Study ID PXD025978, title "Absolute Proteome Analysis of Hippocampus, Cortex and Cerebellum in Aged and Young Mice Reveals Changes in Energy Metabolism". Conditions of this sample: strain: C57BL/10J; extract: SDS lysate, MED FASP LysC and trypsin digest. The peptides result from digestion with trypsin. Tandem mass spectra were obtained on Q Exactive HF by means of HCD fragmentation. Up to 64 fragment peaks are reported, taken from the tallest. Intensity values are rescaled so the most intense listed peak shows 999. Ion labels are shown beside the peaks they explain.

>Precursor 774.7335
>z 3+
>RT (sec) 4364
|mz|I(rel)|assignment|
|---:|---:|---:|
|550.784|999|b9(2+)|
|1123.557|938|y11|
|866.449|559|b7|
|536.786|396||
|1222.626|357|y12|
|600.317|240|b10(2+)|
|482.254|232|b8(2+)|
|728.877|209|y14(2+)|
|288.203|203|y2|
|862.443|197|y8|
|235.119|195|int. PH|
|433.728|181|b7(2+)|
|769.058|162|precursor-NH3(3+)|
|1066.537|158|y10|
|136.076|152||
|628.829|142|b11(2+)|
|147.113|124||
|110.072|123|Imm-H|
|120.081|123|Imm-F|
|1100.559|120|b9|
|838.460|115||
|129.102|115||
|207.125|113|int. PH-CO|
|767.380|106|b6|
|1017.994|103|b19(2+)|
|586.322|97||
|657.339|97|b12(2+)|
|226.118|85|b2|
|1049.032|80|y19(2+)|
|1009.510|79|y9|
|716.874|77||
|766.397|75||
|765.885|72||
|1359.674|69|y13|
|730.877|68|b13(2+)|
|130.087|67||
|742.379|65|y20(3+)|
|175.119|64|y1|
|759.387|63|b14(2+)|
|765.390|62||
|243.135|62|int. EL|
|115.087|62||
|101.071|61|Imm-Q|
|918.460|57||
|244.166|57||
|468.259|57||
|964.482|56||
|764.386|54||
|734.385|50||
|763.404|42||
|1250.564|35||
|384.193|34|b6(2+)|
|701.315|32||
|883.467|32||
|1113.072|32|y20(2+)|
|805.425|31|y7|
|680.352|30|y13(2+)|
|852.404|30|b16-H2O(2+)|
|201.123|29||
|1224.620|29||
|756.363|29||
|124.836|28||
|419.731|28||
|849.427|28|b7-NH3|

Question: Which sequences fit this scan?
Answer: PQQQREVPHVGGFGCTLAELR
P(correct): 0.99